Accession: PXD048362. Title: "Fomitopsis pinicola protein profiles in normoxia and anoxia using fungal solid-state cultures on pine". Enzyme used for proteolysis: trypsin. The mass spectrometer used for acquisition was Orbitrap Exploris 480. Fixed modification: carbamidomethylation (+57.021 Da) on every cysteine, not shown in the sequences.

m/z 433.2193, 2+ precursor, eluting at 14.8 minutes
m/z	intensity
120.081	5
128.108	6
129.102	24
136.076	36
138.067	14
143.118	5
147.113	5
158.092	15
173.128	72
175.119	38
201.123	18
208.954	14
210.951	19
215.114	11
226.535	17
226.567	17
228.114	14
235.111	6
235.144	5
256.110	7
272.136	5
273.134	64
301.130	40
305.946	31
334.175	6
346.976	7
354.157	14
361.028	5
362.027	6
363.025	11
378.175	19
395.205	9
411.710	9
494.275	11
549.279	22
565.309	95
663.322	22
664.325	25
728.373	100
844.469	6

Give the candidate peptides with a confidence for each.
HYAVYGR 0.99

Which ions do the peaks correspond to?
136.076	immonium Y
158.092	y1-17
175.119	y1
215.114	y2-17
273.134	a2
301.130	b2
334.175	int. YAV
354.157	b3-18
378.175	y3-17
395.205	y3
494.275	y4
565.309	y5
728.373	y6